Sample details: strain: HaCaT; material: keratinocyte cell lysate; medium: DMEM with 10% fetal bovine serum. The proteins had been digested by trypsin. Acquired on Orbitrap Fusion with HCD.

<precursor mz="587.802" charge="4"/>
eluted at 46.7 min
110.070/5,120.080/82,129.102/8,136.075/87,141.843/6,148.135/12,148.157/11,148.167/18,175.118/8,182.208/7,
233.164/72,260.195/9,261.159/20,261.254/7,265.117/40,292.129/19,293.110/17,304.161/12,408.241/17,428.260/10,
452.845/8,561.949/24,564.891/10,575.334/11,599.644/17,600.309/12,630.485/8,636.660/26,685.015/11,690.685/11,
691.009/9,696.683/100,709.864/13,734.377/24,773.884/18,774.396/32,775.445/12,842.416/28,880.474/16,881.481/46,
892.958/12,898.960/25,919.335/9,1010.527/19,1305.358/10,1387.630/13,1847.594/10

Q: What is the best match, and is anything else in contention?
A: FLYQLHETEKEDLIREER
ID confidence: secure
Competing matches: none close

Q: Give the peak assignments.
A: 696.683 y16^3+, 136.075 immonium Y, 120.080 immonium F, 233.164 a2, 842.416 y13^2+, 898.960 y14^2+, 734.377 y17^3+, 561.949 y13^3+, 261.159 b2, 292.129 YQ internal, 773.884 y12^2+, 599.644 y14^3+, 408.241 y6^2+, 304.161 y2, 175.118 y1, 110.070 immonium H

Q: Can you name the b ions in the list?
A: b2.

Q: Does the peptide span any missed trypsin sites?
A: The sequence shows 2: after K10 and R15.

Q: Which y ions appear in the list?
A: y1, y2, y6, y12, y13, y14, y16 and y17.